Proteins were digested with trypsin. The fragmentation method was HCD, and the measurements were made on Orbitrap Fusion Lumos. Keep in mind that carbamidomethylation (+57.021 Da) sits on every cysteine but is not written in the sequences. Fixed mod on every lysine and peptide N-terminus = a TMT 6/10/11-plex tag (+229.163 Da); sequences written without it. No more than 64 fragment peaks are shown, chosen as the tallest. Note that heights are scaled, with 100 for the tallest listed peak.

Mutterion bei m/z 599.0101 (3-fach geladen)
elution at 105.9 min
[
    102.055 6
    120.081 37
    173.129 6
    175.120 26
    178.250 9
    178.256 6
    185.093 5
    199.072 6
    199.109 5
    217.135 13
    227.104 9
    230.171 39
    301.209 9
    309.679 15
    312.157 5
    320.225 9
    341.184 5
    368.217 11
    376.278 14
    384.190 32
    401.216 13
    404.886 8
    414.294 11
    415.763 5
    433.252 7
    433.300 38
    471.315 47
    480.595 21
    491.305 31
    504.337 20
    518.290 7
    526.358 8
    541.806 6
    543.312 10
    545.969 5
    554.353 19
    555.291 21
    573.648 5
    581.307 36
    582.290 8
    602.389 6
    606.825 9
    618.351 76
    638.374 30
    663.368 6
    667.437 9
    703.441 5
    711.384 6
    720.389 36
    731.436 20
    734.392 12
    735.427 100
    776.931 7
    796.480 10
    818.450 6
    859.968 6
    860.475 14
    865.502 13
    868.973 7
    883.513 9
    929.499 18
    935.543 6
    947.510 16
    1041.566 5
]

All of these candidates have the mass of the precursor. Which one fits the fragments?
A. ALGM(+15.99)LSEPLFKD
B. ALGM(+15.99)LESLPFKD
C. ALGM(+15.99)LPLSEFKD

Final answer: B, ALGM(+15.99)LESLPFKD.

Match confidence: 0.99
Ion assignments:
m/z 735.427: y4
m/z 618.351: b4
m/z 471.315: b3
m/z 230.171: intact tag
m/z 120.081: imm(F)
m/z 491.305: y2
m/z 638.374: y3
m/z 731.436: b5
m/z 554.353: b4-CH4SO
m/z 929.499: b7-H2O
m/z 947.510: b7
m/z 860.475: b6
m/z 368.217: y4++
m/z 414.294: b2
m/z 796.480: b6-CH4SO
m/z 301.209: b1
m/z 667.437: b5-CH4SO
m/z 883.513: b7-CH4SO
m/z 935.543: y6
m/z 602.389: int PFK
m/z 102.055: imm(E)
m/z 703.441: a5